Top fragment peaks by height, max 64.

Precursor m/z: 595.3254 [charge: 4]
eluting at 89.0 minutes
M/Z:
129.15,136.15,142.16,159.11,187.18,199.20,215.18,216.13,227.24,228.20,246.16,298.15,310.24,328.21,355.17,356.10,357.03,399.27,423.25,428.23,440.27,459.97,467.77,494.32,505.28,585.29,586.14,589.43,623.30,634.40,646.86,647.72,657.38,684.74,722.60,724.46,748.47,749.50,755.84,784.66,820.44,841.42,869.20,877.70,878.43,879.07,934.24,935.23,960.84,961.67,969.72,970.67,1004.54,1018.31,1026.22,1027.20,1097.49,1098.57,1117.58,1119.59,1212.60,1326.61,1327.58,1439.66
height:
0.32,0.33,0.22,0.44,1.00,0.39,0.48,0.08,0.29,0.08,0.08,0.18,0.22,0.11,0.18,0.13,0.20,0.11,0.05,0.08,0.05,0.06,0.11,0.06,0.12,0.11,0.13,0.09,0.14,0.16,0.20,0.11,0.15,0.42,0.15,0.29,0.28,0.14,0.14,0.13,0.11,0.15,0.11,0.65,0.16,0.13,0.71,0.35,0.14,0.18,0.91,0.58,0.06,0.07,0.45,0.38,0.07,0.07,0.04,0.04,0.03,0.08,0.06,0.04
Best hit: LTILALGEKLNDYWNEMKVK
Estimated confidence: confident, 99%
Lower-ranked matches: nothing close
PTMs: none; Elemental formula: C109H176N26O31S; Precursor error: +0.4 ppm; Share of listed intensity explained: 58%; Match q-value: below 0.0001; From protein: MORC family CW-type zinc finger protein 3 (Morc3, F7BJB9); Position in protein: 369-388; Organism: Mus musculus; Observed mass: 2377.272 Da; Stretches of unproven order: G7-E8, M17-K18, V19-K20
Assigned peaks: 129.15 y1-H2O; 136.15 imm Y; 159.11 imm W; 187.18 a2; 215.18 b2; 246.16 y2; 310.24 b3-H2O; 328.21 b3; 423.25 b4-H2O; 467.77 y7(2+); 494.32 b5-H2O; 505.28 y4; 623.30 y15(3+); 634.40 y5; 646.86 y16(3+); 684.74 y17(3+); 748.47 y6; 749.50 y6+i; 755.84 y19(3+); 784.66 y12(2+); 877.70 y14(2+); 934.24 y15(2+); 969.72 y16(2+); 1026.22 y17(2+); 1097.49 y8; 1212.60 y9; 1326.61 y10; 1327.58 y10+i; 1439.66 y11

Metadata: The sample was obtained from Mus musculus. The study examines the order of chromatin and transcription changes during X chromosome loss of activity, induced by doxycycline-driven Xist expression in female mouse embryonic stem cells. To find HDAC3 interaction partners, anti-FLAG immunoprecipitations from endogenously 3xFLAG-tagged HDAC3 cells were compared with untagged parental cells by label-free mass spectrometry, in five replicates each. Sample conditions: strain: TX1072 female embryonic stem cell line or derived clone; material: embryonic stem cell nuclear extract; extract: anti-FLAG immunoprecipitation, on-bead digest. Proteins were subjected to digestion with trypsin. MS/MS on Orbitrap Fusion, fragmentation by HCD. Low-resolution MS/MS; allow 0.5 m/z on fragment masses.